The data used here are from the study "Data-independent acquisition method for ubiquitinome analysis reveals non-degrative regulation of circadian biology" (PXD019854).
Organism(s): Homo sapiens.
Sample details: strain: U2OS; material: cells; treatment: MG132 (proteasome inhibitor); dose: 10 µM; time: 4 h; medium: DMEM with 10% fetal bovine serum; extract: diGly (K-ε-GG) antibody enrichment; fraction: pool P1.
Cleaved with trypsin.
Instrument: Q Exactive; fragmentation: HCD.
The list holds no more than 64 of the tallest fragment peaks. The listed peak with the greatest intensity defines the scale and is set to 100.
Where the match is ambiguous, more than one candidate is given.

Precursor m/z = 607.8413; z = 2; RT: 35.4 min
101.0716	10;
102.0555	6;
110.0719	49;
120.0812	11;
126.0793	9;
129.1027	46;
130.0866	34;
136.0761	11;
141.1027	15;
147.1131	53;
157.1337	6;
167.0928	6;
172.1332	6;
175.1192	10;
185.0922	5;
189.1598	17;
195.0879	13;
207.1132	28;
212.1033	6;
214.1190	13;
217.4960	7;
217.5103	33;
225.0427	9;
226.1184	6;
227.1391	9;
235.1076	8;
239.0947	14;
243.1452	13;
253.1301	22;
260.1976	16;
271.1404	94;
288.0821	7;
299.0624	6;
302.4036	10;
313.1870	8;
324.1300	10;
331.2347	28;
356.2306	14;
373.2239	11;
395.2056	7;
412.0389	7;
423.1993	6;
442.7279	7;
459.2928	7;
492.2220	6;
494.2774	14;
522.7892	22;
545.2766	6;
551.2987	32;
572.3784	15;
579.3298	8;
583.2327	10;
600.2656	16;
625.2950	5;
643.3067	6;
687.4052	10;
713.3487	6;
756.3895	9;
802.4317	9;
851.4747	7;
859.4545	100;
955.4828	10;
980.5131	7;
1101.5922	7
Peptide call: LK[GG]GDDLQAIK (very high, 99%)
PTMs: a diglycine remnant of ubiquitin on K2
Elemental formula: C52H91N15O18
Explained intensity: 43%
Bonds covered: 9 of 9
Order taken from the database: none
Ion assignments:
101.0716	10 [imm Q];
102.0555	6 [?];
110.0719	49 [?];
120.0812	11 [?];
126.0793	9 [?];
129.1027	46 [y1-H2O];
130.0866	34 [y1-NH3];
136.0761	11 [?];
141.1027	15 [?];
147.1131	53 [y1];
157.1337	6 [?];
167.0928	6 [?];
172.1332	6 [?];
175.1192	10 [?];
185.0922	5 [?];
189.1598	17 [?];
195.0879	13 [?];
207.1132	28 [?];
212.1033	6 [?];
214.1190	13 [?];
217.4960	7 [?];
217.5103	33 [?];
225.0427	9 [?];
226.1184	6 [?];
227.1391	9 [?];
235.1076	8 [?];
239.0947	14 [?];
243.1452	13 [?];
253.1301	22 [?];
260.1976	16 [y2];
271.1404	94 [?];
288.0821	7 [int(GDD)];
299.0624	6 [?];
302.4036	10 [?];
313.1870	8 [int(LQA)];
324.1300	10 [?];
331.2347	28 [y3];
356.2306	14 [b2];
373.2239	11 [?];
395.2056	7 [?];
412.0389	7 [?];
423.1993	6 [?];
442.7279	7 [b7^2+];
459.2928	7 [y4];
492.2220	6 [?];
494.2774	14 [?];
522.7892	22 [?];
545.2766	6 [?];
551.2987	32 [y9^2+];
572.3784	15 [y5];
579.3298	8 [?];
583.2327	10 [?];
600.2656	16 [?];
625.2950	5 [b5-H2O];
643.3067	6 [b5];
687.4052	10 [y6];
713.3487	6 [?];
756.3895	9 [b6];
802.4317	9 [y7];
851.4747	7 [?];
859.4545	100 [y8];
955.4828	10 [b8];
980.5131	7 [?];
1101.5922	7 [y9]